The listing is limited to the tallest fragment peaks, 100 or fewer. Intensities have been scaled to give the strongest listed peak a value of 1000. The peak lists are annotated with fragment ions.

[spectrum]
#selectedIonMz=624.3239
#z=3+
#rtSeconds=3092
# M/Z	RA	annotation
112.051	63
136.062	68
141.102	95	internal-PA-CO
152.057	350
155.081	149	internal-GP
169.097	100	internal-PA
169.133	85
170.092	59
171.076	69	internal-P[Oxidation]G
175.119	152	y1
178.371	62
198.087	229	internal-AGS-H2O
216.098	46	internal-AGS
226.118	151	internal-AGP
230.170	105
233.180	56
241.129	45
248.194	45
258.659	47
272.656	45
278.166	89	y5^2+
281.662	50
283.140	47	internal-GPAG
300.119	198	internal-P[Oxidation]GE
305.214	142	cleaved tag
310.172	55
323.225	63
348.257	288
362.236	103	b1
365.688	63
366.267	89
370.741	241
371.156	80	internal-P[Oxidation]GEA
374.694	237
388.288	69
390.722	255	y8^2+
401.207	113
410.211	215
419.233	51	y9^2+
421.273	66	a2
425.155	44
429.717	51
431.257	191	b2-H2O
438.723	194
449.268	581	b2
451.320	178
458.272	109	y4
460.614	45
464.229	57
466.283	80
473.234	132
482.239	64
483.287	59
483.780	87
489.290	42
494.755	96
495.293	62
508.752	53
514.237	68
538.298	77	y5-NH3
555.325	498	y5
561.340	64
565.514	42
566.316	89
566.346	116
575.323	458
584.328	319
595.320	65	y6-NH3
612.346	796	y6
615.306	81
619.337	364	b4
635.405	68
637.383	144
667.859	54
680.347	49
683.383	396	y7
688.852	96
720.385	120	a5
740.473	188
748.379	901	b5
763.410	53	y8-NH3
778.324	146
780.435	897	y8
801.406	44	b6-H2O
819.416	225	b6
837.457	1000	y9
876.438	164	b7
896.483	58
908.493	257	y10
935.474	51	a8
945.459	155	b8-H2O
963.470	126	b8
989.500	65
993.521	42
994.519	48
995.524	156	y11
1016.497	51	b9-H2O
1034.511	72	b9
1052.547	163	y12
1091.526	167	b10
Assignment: [TMTpro]-GSP[Oxidation]GEAGSAGPAGPP[Oxidation]GLR [moderate, 75%]
Measured neutral mass: 1869.950 Da

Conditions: Taxonomy: Mus musculus. Mouse pancreas tissue from a KRAS G12D PanIN model was analysed to study the role of BCKDK and BCKDH complex loss in pancreatic neoplasia. Phosphopeptides were enriched and quantified with TMT 16-plex labelling. enzyme=trypsin. MS instrument: Orbitrap Fusion Lumos | fragmentation: HCD.